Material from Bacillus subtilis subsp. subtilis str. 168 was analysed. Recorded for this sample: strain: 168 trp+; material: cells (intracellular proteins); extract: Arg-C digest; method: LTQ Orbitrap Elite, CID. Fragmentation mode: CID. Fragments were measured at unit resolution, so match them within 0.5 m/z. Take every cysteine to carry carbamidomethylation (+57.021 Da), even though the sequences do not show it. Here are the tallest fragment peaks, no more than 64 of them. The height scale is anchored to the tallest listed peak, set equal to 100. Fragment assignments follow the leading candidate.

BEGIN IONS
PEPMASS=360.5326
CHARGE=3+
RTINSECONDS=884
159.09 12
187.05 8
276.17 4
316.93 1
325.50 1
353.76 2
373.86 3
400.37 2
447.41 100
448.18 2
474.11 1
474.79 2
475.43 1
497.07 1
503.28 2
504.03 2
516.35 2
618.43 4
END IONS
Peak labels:
a2: 159.09
b2: 187.05
y2: 276.17
y6²⁺: 373.86
y7²⁺: 447.41
Sequences that fit:
  SVFINKDTR (99%)
PTMs: none
Calculated mass: 1078.5771 Da
Precursor error: -1.1 ppm
Matched intensity: 85%
Bond coverage: 3 of 8
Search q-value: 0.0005